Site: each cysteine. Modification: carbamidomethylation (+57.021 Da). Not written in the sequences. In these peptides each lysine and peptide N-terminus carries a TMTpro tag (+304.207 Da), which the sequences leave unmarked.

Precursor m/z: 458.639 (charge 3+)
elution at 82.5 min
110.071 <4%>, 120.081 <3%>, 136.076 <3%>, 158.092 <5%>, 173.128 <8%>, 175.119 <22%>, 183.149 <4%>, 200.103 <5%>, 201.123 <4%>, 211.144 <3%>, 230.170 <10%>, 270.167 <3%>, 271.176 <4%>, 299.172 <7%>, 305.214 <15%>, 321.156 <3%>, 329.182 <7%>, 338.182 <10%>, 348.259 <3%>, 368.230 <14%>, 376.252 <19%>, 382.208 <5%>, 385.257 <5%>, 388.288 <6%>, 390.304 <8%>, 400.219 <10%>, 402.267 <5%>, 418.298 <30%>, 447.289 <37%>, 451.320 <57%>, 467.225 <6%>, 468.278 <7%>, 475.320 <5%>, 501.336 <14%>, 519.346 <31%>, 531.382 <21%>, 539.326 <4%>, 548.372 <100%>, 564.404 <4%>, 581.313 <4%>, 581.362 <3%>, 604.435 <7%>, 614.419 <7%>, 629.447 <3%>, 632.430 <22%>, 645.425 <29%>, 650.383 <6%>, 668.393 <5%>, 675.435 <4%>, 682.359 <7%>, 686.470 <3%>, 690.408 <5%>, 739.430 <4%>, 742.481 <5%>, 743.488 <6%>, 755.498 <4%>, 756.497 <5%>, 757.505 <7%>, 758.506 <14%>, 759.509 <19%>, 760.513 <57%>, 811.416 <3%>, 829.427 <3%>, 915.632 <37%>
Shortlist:
1. LTLPPPK	0.98
Calculated monoisotopic mass: 1372.8939 Da; Explained intensity: 42%; Bond coverage: 6 of 6; Precursor neutral mass: 1372.895 Da; Order not fixed by the main ion series: none
Ion assignments:
* 451.32 = y1
* 548.37 = y2
* 645.43 = y3
* 742.48 = y4
* 418.30 = b1
* 519.35 = b2
* 632.43 = b3
* 501.34 = b2-H2O
* 614.42 = b3-H2O
* 390.30 = a1
* 604.44 = a3
* 305.21 = intact tag

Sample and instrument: Sample: Mus musculus. Experimental condition: material: chondrocytes; extract: total protein (unenriched); fraction: 08. The proteins had been digested by trypsin. Note that the instrument was Orbitrap Fusion Lumos.